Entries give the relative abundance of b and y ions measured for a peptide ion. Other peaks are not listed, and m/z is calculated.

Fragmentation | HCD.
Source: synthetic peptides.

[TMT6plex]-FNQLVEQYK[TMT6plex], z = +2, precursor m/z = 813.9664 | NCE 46
376.276 36 y1
377.239 61 b1
491.282 79 b2
539.339 21 y2
619.340 100 b3
667.398 7 y3
732.424 35 b4
796.440 7 y4
831.493 10 b5
895.509 3 y5
960.535 5 b6

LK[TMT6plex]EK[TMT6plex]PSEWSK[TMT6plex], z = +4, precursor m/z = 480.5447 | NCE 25
232.158 7 y2++
236.178 4 b2++
300.700 4 b3++
319.888 13 b4+++
325.197 11 y3++
352.239 7 b5+++
376.276 36 y1
381.250 7 b6+++
424.264 28 b7+++
463.308 81 y2
471.349 9 b2
479.328 100 b4++
481.761 30 y6++
486.290 26 b8+++
515.301 10 b9+++
571.371 10 b6++
600.392 3 b3
602.696 3 y9+++
635.892 64 b7++
649.387 39 y3
660.390 4 y7++
724.911 4 y8++
728.932 7 b8++
778.430 10 y4
865.462 9 y5
962.514 20 y6

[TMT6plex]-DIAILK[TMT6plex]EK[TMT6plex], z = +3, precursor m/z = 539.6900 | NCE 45
345.197 100 b1
376.276 34 y1
431.792 4 y3++
458.281 45 b2
488.334 9 y4++
505.318 30 y2
529.318 91 b3
544.876 7 y5++
556.876 5 b6++
580.394 10 y6++
621.397 3 b7++
636.936 9 y7++
642.402 52 b4
755.486 21 b5
862.576 7 y3
975.660 9 y4
1088.744 3 y5
1159.781 2 y6

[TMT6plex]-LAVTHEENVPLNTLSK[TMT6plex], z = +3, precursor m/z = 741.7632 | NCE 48
343.254 55 b1
376.237 50 b5++
376.276 24 y1
414.291 99 b2
440.758 43 b6++
463.308 49 y2
505.279 19 b7++
513.360 79 b3
562.301 8 b8++
576.392 14 y3
614.407 100 b4
677.440 8 y4
751.466 7 b5
791.482 7 y5
880.509 3 b6
904.567 3 y6
1001.619 4 y7
1009.552 1 b7
1123.594 1 b8

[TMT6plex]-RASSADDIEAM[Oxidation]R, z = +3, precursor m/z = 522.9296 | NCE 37
175.119 16 y1
193.639 3 b1++
272.674 2 b3++
316.190 4 b4++
351.708 3 b5++
393.191 6 y3
409.222 46 b6++
466.735 100 b7++
522.234 8 y4
523.277 53 b8++
587.799 38 b9++
623.317 16 b10++
635.318 5 y5
750.345 3 y6
817.437 2 b6
865.372 1 y7
932.464 8 b7
1045.548 2 b8
1174.590 2 b9

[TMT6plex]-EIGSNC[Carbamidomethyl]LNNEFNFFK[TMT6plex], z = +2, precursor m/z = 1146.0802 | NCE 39
359.213 100 b1
376.276 58 y1
472.297 34 b2
523.344 44 y2
529.318 22 b3
616.350 15 b4
670.413 25 y3
730.393 22 b5
784.456 23 y4
890.424 24 b6
931.524 19 y5
1003.508 12 b7
1060.567 8 y6
1117.551 11 b8
1174.609 7 y7
1231.594 9 b9
1288.652 9 y8
1360.636 9 b10
1401.736 3 y9
1507.705 2 b11
1561.767 2 y10
1621.748 3 b12
1675.810 1 y11
1768.816 1 b13
1819.864 1 y13

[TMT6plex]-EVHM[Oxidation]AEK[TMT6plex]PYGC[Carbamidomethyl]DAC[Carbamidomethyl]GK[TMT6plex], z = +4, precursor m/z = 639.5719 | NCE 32
217.152 3 y2++
297.168 33 y3++
298.174 27 b3++
332.686 7 y4++
359.213 10 b1
371.691 40 b4++
376.276 23 y1
407.210 10 b5++
433.297 100 y2
433.909 47 b7+++
458.281 23 b2
471.731 17 b6++
520.615 10 b9+++
539.622 17 b10+++
592.965 7 b11+++
593.328 97 y3
595.340 33 b3
628.784 20 y9++
631.308 70 b12+++
650.360 60 b7++
654.987 33 b13+++
664.365 37 y4
779.392 20 y5
807.413 23 y10++
808.929 10 b10++
871.934 30 y11++
907.453 33 y12++
946.458 13 b12++
981.976 17 b13++
996.444 13 y7
1256.560 17 y9

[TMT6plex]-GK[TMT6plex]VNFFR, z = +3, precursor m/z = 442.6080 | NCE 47
175.119 100 y1
287.192 14 b1
322.187 15 y2
322.728 44 b2++
372.263 30 b3++
429.284 83 b4++
469.256 13 y3
583.299 14 y4
644.450 5 b2
682.367 12 y5

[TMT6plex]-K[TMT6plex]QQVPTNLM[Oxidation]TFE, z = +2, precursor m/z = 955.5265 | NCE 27
295.129 8 y2
396.177 5 y3
543.212 10 y4
570.861 6 b6++
587.428 8 b1
627.882 32 b7++
656.296 6 y5
684.424 70 b8++
715.487 7 b2
757.942 93 b9++
770.339 1 y6
808.466 77 b10++
843.545 21 b3
882.000 45 b11++
942.614 100 b4
968.439 36 y8
1067.508 3 y9
1140.714 6 b6
1254.757 9 b7
1367.841 11 b8
1514.876 3 b9

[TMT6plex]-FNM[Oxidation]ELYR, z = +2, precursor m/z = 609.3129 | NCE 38
175.119 100 y1
338.182 8 y2
377.239 23 b1
451.266 38 y3
491.282 23 b2
580.309 15 y4
767.360 15 b4

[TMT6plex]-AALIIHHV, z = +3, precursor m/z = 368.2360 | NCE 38
118.086 1 y1
255.145 53 y2
301.207 37 b1
372.244 100 b2
392.204 12 y3
485.328 47 b3
505.288 3 y4
598.413 6 b4
711.497 1 b5